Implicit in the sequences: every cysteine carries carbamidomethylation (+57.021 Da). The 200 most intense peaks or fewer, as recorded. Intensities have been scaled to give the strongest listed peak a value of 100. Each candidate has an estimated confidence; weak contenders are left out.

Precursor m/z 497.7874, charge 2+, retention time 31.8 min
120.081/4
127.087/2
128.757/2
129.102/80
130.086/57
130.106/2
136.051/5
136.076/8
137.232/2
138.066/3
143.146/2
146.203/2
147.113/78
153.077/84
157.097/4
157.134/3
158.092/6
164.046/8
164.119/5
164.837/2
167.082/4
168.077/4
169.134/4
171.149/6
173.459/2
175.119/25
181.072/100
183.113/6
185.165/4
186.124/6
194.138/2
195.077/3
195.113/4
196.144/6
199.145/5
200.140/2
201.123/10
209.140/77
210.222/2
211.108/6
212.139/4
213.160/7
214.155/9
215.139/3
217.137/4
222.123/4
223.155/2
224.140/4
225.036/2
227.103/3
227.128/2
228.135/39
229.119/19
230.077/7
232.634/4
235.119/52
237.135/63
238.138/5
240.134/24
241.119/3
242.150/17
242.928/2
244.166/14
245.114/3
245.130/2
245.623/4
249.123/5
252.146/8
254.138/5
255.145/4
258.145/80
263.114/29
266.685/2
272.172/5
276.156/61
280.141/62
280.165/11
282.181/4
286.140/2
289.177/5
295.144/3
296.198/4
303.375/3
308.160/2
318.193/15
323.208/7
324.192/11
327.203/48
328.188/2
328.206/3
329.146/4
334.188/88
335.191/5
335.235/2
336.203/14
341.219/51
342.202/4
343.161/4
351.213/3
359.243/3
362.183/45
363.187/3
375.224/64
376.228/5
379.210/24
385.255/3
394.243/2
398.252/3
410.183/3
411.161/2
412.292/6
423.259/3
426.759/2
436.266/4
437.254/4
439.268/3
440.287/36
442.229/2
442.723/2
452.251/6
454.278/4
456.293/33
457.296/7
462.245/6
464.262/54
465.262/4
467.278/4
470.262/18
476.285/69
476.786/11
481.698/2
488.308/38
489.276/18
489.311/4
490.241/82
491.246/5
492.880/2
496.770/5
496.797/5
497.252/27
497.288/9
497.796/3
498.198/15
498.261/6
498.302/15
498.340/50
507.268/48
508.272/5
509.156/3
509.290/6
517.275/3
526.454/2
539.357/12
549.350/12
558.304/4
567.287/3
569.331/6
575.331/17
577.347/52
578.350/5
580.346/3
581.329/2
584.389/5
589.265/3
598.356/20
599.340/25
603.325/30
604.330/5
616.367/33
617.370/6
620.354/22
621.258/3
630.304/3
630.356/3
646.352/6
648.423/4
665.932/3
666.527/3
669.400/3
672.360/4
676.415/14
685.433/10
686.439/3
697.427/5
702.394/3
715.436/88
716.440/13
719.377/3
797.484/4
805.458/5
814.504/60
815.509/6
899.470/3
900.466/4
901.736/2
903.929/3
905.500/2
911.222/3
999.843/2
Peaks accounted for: 129.102 y1-18 | 130.086 y1-17 | 130.106 y1-18 M+1 | 147.113 y1 | 153.077 a1 | 171.149 int(VV-28) | 181.072 b1 | 185.165 int(IV-28) | 199.145 int(VV) | 200.140 int(VQ-28) | 201.123 int(VE-28) | 211.108 int(VE-18) | 213.160 int(IV) | 214.155 int(QI-28) | 228.135 int(VQ) | 229.119 int(VE) | 242.150 int(QI) | 245.130 b4-18^2+ | 245.623 b4-17^2+ | 252.146 a2 | 254.138 b4^2+ | 258.145 y2-18 | 276.156 y2 | 280.141 b2 | 324.192 int(IVE-18) | 327.203 int(VVQ) | 328.206 int(VVQ) M+1 | 341.219 int(VQI) | 342.202 int(IVE) | 351.213 a3 | 375.224 y3 | 376.228 y3 M+1 | 379.210 b3 | 440.287 int(VVQI) | 470.262 int(QIVE) | 488.308 y4 | 489.276 parent-17^2+ | 489.311 y4 M+1 | 490.241 b4-17 | 491.246 b4-17 M+1 | 507.268 b4 | 508.272 b4 M+1 | 598.356 y5-18 | 599.340 y5-17 | 603.325 b5-17 | 604.330 b5-17 M+1 | 616.367 y5 | 617.370 y5 M+1 | 620.354 b5 | 697.427 y6-18 | 702.394 b6-17 | 715.436 y6 | 716.440 y6 M+1 | 797.484 y7-17 | 814.504 y7 | 815.509 y7 M+1
First choice: (carb)-HVVQIVEK (prob. 0.99)
Mods: carbamylation on the N-terminus | Chemical formula: C44H75N13O13 | Calculated monoisotopic mass: 993.5607 Da | Error: -0.5 ppm | Explained intensity: 55% | Bond coverage: 7 of 7 | Organism: Homo sapiens | Residues the ladder does not order: none

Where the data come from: Biological source: Homo sapiens. Peptides were generated by digestion with trypsin. Acquired with HCD fragmentation.